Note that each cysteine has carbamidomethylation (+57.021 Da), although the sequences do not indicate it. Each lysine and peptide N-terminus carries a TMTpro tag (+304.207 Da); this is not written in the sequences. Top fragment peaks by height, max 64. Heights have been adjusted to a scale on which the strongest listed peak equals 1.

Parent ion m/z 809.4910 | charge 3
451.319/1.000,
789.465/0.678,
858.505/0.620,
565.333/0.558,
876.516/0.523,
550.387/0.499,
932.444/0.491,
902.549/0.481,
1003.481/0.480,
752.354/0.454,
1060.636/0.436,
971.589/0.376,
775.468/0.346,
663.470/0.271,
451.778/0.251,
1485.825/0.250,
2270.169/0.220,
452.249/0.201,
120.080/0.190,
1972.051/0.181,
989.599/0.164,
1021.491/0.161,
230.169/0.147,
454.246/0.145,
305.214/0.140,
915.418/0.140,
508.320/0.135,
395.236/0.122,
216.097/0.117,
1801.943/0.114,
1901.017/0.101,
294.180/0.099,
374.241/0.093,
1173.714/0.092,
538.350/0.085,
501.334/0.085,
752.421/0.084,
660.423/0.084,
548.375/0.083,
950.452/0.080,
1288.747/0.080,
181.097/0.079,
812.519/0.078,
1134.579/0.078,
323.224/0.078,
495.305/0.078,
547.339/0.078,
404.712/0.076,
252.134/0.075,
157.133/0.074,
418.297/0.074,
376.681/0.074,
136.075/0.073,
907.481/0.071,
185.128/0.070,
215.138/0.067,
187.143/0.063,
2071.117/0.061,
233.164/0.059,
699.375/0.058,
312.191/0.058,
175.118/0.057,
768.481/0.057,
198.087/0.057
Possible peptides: {"M(+15.99)IPITLALDNTLFLVK": 0.99}
PTMs: oxidation on M1 | Molecular formula: C101[13C]14H194N20[15N]4O29S | Theoretical neutral mass: 2425.4515 Da | Precursor error: -0.2 ppm | Intensity explained: 53% | Bond coverage: 11 of 15 | Protein match: Aminopeptidase N (Anpep, P97449) | Residues: 672-687
Assigned peaks:
120.080 imm F
157.133 int(LA-CO)
185.128 int(LA)
187.143 int(IT-CO)
198.087 int(NT-H2O)
215.138 int(IT)
216.097 int(NT)
294.180 int(PIT-H2O)
305.214 tag ion
312.191 int(PIT)
374.241 int(LFL)
451.319 y1
452.249 b1
501.334 b2-CH4SO
550.387 y2
565.333 b2
663.470 y3
775.468 b4
812.519 b5-CH4SO
858.505 b5-H2O
876.516 b5
971.589 b6-H2O
989.599 b6
1060.636 b7
1173.714 b8
1288.747 b9
1485.825 b11-H2O

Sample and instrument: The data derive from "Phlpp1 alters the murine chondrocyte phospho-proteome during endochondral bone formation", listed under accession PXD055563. Species sampled: Mus musculus. Cleavage enzyme: trypsin. Acquisition was done on Orbitrap Fusion Lumos.